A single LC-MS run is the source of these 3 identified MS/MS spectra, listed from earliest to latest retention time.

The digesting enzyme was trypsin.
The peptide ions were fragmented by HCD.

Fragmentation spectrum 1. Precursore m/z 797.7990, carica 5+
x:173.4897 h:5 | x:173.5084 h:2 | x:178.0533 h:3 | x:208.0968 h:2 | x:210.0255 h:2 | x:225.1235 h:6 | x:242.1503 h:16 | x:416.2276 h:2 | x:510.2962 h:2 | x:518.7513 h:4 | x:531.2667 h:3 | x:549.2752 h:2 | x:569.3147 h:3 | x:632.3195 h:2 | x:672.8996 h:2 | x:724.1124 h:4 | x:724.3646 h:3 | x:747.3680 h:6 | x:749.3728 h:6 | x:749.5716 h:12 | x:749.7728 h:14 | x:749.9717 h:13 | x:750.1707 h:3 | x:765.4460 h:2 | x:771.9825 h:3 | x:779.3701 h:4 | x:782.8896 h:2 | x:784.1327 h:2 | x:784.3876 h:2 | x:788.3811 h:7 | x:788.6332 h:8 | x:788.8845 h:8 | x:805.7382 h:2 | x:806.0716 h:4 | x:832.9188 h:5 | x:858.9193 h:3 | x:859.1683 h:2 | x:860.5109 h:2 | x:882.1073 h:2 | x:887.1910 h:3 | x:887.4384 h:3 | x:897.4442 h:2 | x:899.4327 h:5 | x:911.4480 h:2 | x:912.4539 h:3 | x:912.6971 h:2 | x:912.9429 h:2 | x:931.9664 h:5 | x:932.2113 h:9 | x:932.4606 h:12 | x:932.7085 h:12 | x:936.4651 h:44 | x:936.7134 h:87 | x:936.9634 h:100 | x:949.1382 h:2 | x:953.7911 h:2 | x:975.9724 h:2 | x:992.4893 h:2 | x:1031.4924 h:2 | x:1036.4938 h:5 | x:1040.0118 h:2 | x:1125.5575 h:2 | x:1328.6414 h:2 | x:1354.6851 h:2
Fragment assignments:
242.1503 b2
749.7728 y34^5 2nd isotope
749.9717 y34^5 3rd isotope
749.5716 y34^5 isotope
225.1235 b2-NH3
749.3728 y34^5
747.3680 y13++
1036.4938 y9
899.4327 y8
806.0716 y22+++ isotope
518.7513 y9++
569.3147 y5
911.4480 y17++
1125.5575 b20++
782.8896 y14++
805.7382 y22+++
975.9724 y18++
953.7911 y26+++
1040.0118 y19++
1031.4924 y19-NH3++
Peptide: LQPTINTNKDSEIDAHKQESGIAPNFVHSQDGSHLR via the M+1 peak, 90%
Matched intensity: 22%

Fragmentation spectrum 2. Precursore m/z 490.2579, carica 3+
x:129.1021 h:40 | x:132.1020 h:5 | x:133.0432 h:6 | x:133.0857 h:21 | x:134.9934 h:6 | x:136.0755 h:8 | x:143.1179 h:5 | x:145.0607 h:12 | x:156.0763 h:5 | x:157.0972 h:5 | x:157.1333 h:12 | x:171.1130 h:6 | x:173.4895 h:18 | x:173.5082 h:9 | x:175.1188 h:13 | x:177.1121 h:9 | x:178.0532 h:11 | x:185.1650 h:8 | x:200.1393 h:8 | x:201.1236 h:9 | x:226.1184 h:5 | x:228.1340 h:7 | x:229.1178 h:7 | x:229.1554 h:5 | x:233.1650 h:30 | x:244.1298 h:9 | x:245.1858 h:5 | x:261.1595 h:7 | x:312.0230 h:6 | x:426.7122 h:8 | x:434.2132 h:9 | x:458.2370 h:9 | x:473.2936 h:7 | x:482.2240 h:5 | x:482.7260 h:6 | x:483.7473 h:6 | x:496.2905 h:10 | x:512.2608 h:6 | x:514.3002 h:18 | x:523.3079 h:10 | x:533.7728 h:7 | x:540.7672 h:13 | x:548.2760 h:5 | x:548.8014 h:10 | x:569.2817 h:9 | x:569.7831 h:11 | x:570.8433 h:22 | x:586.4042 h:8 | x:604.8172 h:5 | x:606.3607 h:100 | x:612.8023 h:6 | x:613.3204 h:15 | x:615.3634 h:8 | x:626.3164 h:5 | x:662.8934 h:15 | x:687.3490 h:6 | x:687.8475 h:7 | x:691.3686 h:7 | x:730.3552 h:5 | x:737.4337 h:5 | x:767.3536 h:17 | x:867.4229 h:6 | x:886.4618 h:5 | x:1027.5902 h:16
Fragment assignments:
613.3204 y11++
145.0607 b2
496.2905 y4
548.8014 y10++
244.1298 b3
691.3686 y13++
133.0432 immonium C(cam)
612.8023 b12++
604.8172 y11-NH3++
132.1020 y1
245.1858 y2
226.1184 b3-H2O
737.4337 y7
Peptide: SGVEAC(+57.02)KAAVHNLL, 90%
Matched intensity: 14%

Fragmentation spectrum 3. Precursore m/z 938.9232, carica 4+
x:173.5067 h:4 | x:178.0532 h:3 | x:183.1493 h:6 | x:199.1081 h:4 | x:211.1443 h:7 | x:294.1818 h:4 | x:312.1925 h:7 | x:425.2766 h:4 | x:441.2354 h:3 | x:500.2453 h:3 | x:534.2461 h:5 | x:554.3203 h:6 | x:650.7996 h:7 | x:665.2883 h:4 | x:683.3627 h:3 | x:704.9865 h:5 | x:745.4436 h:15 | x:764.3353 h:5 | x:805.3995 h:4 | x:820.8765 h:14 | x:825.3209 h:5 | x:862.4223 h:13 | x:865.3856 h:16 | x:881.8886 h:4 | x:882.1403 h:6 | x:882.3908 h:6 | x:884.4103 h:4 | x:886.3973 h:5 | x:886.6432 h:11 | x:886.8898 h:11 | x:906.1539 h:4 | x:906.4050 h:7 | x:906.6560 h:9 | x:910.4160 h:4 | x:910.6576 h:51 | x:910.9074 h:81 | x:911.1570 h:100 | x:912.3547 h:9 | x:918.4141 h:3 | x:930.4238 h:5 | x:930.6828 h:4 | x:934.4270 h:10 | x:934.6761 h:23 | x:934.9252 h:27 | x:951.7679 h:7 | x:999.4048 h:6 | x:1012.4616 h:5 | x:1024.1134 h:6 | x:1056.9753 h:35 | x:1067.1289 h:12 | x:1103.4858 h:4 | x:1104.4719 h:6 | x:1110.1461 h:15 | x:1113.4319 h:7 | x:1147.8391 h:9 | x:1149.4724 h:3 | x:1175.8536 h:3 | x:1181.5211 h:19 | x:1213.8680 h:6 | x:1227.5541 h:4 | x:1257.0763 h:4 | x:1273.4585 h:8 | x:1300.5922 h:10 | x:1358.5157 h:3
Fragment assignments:
911.1570 y35++++ 2nd isotope
910.9074 y35++++ isotope
910.6576 y35++++
1056.9753 y20++
934.9252 p-NH3++++ isotope
934.6761 p-NH3++++
1181.5211 y34+++
865.3856 y16++
1110.1461 y32+++
820.8765 b16++
862.4223 y8
1067.1289 y31+++
886.8898 y34++++ 2nd isotope
886.6432 y34++++ isotope
934.4270 p-H2O++++
1300.5922 y12
1147.8391 y33+++
312.1925 b3
650.7996 y12++
211.1443 b2
1024.1134 y30+++
183.1493 a2
1213.8680 y35+++
554.3203 b5
704.9865 y20+++
886.3973 y34++++
1012.4616 b20++
884.4103 b26+++
1257.0763 y25++
805.3995 y7
425.2766 b4
294.1818 b3-H2O
1103.4858 b10
500.2453 y9++
441.2354 internal PTLE
918.4141 y27+++
683.3627 b6
Peptide: IPTLEECDVCHGSGAKPGTQPQTCPTCHGSGQVQMR, 90%
Matched intensity: 79%